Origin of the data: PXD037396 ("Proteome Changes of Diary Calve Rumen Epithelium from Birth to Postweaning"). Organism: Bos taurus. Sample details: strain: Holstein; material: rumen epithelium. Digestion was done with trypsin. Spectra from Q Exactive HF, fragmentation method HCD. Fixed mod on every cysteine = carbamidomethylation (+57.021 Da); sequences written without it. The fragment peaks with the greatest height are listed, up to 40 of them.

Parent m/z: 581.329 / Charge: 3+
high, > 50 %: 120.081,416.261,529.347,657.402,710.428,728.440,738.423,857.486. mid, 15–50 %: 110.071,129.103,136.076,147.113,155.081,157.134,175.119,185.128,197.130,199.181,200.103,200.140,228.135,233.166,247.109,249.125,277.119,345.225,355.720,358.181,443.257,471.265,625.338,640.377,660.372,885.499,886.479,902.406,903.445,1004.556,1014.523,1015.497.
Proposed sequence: SNRLPGIFEAQIAGLR (very high, 99%)
Modifications: none | Formula: C77H128N24O22 | Explained intensity: 73% | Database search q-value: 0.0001 | Protein: Keratin, type II cytoskeletal 7 (KRT7, Q29S21) | Protein's organism: Bos taurus | Order not shown by the fragments: S1-R3, P5-G6, G14-L15
Marked peaks: y1+ +R 175.119, y3+ +GL 345.225, y4+ +A 416.261, y5+ +I 529.347, y6+ +Q 657.402, y7+ +A 728.440, y8+ +E 857.486, y9+ +F 1004.556, b3+ +SNR 358.181, b4+ +L 471.265, b6+ +PG 625.338, b7+ +I 738.423, b8+ +F 885.499, b8++ 443.257, b9+ +E 1014.523, y6-NH3+ 640.377, a7+ 710.428, int PG 155.081, int IA-CO 157.134, int IA 185.128, int AQ 200.103, int FE-CO 249.125, int FE 277.119, immonium F 120.081